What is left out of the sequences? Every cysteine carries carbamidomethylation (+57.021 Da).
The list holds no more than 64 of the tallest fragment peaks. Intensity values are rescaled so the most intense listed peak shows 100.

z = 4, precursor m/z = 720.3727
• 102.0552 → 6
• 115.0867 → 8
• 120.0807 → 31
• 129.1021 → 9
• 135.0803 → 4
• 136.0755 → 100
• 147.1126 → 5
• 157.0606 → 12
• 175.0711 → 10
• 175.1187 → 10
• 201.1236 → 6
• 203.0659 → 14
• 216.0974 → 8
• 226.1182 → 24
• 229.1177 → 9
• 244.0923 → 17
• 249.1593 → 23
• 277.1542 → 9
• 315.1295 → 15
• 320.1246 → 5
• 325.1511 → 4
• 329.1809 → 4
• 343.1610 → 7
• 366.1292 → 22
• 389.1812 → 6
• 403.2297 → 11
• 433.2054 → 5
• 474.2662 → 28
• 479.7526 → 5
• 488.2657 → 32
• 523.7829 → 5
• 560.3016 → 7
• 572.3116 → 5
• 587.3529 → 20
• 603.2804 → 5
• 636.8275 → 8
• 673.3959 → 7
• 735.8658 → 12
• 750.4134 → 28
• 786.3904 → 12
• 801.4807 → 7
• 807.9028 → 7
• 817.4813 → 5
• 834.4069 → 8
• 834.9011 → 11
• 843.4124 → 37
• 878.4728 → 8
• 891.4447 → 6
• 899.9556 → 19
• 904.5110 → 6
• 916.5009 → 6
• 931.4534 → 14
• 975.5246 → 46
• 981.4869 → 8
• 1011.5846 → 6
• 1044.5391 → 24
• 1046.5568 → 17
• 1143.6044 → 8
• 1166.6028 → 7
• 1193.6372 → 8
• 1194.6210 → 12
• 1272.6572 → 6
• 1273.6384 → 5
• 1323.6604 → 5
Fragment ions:
- y1 +R, 175.1187
- y3 +VE, 403.2297
- y4 +A, 474.2662
- y5 +L, 587.3529
- y6 +Y, 750.4134
- y7 +Q, 878.4728
- y8 +P, 975.5246
- y8²⁺, 488.2657
- y9 +A, 1046.5568
- y9²⁺, 523.7829
- y10 +F, 1193.6372
- b4, 329.1809
- b9, 931.4534
- b10 +L, 1044.5391
- b11 +V, 1143.6044
- b11²⁺, 572.3116
- b12 +E, 1272.6572
- b12²⁺, 636.8275
- b15²⁺ +VNE, 807.9028
- y8-NH3²⁺, 479.7526
- int LS, 201.1236
- int NE-CO, 216.0974
- int PQ, 226.1182
- int DL, 229.1177
- int NE, 244.0923
- int YL-CO, 249.1593
- int YL, 277.1542
- int NEA, 315.1295
- int EVN-H2O, 325.1511
- int EVN, 343.1610
- int PQY, 389.1812
- imm E, 102.0552
- imm F, 120.0807
- imm Y, 136.0755
First choice: AGLSLKDMDLVEVNEAFAPQYLAVER, confident, 99%
Formula: C128H204N32O41S
Theoretical neutral mass: 2877.4582 Da
Mass error: +1.2 ppm
Observed mass: 2877.462 Da

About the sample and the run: The sample material stems from Homo sapiens. Digestion protease: trypsin. Dissociation method: HCD.